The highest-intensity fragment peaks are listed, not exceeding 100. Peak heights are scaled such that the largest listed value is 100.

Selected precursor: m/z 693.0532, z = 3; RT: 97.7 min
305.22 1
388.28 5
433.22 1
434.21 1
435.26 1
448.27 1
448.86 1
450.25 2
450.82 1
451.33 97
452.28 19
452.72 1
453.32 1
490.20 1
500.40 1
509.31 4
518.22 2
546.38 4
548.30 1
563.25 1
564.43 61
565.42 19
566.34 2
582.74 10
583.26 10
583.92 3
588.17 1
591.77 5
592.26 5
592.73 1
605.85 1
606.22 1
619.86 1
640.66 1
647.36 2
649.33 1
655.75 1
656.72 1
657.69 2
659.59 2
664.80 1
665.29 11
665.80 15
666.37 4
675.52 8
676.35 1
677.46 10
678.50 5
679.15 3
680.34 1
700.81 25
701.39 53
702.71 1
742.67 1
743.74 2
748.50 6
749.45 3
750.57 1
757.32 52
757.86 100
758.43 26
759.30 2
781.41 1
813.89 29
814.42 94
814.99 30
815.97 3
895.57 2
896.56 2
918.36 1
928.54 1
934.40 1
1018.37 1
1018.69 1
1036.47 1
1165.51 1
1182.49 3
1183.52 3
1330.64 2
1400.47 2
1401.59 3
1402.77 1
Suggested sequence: (tmtpro)-NEVGDDTFFAILK(tmtpro)
Match confidence: 99%
Runners-up: -
Mods: a TMTpro tag on the N-terminus and a TMTpro tag on K13; Molecular formula: C83[13C]14H151N17[15N]4O28; Theoretical neutral mass: 2076.1389 Da; Intensity explained: 61%; Cleavages seen: 6 of 12; From protein: Aminopeptidase N (KY5_7107c, A0A291QL00); Location: 407-419; Taxon: Streptomyces formicae; Measured neutral mass: 2076.138 Da
Peak labels: {"451.33": "y1", "564.43": "y2", "677.46": "y3", "748.50": "y4", "895.57": "y5", "647.36": "b3", "1182.49": "b8", "591.77": "b8++", "665.80": "b9++", "700.81": "b10++", "757.86": "b11++", "814.42": "b12++", "546.38": "y2-H2O", "509.31": "b7-H2O++", "582.74": "b8-H2O++", "452.28": "y1 iso1", "565.42": "y2 iso1", "678.50": "y3 iso1", "749.45": "y4 iso1"}

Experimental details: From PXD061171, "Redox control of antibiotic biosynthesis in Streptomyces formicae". This sample is of Streptomyces formicae origin. The sample: material: whole-cell biomass; medium: SFM agar; time: 5 days growth. Peptides were generated by digestion with trypsin. Mass spectrometer Orbitrap Eclipse, fragmentation CID. Fragment tolerance: 0.5 m/z.